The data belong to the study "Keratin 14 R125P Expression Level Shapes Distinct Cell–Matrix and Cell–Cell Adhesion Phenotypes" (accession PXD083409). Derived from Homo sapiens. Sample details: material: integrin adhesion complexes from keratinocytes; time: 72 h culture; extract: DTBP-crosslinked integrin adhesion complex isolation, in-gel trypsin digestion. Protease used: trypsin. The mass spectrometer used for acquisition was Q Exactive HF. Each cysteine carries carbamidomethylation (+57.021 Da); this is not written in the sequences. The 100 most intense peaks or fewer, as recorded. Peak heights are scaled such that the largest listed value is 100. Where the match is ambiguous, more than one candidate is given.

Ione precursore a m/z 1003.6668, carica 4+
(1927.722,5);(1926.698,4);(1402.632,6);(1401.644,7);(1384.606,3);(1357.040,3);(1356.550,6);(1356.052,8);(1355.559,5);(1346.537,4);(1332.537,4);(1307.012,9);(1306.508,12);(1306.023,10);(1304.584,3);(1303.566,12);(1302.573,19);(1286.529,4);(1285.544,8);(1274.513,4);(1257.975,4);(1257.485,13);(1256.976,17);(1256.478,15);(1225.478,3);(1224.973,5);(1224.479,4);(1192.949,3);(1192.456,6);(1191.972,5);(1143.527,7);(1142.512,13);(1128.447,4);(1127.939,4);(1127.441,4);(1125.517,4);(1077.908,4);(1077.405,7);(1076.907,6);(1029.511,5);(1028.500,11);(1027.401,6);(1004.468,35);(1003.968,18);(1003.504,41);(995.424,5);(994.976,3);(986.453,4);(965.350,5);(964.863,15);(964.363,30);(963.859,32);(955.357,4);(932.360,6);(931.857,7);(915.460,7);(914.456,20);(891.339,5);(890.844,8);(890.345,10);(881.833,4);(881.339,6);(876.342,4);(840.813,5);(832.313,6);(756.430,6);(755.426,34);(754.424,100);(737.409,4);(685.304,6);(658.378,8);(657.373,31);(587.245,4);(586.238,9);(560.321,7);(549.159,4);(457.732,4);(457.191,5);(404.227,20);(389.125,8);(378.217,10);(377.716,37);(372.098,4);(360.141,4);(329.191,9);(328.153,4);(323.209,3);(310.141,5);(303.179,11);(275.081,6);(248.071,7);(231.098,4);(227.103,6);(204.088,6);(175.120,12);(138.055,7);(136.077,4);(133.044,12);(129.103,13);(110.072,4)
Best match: SCKPCPCHN[Deamidated]GFSCSVM[Oxidation]PETEEVVCNNCPPGVTGAR, fairly high, 90%
PTMs: deamidation on N9 and oxidation on M16; Formula: C160H251N49O58S7; Calculated monoisotopic mass: 4010.6243 Da; Explained intensity: 71%; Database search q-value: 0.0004; From protein: Laminin subunit gamma-2 (LAMC2, Q13753); Organism: Homo sapiens; Order not shown by the fragments: S1-C2, K3-C7, N9-S14, V15-M16, P17-E18, C24-N25, G30-V31, G33-A34
Assignments: 110.07: immonium H; 133.04: immonium C(cam); 175.12: y1; 227.10: internal PE; 231.10: internal ET; 248.07: b2; 275.08: internal CN; 303.18: y3; 310.14: internal PET-H2O; 328.15: internal PET; 329.19: y7^2+; 360.14: internal ETE; 377.72: y8^2+; 378.22: y8^2+ isotope; 389.13: internal CNN; 404.23: y4; 457.73: y9^2+; 549.16: internal CNNC; 560.32: y6; 586.24: internal PETEE; 587.25: internal PETEE isotope; 657.37: y7; 658.38: y7 isotope; 685.30: internal PETEEV; 737.41: y8-NH3; 754.42: y8; 755.43: y8 isotope; 756.43: y8 2nd isotope; 840.81: b14^2+; 881.34: b15-H2O^2+; 881.83: b15-H2O^2+ isotope; 890.35: b7; 914.46: y9; 915.46: y9 isotope; 955.36: b16-NH3^2+; 963.86: b16^2+; 964.36: b16^2+ isotope; 964.86: b16^2+ 2nd isotope; 1027.40: b8; 1028.50: y10; 1029.51: y10 isotope; 1076.91: b18^2+; 1077.41: b18^2+ isotope; 1077.91: b18^2+ 2nd isotope; 1125.52: y11-NH3; 1127.44: b19^2+; 1127.94: b19^2+ isotope; 1128.45: b19^2+ 2nd isotope; 1191.97: b20^2+; 1256.48: b21^2+; 1256.98: b21^2+ isotope; 1257.49: b21^2+ 2nd isotope; 1285.54: y12-NH3; 1302.57: y12; 1303.57: y12 isotope; 1306.02: b22^2+; 1346.54: b23-H2O^2+; 1355.56: b23^2+; 1356.05: b23^2+ isotope; 1356.55: b23^2+ 2nd isotope; 1384.61: y13-NH3; 1401.64: y13; 1926.70: b16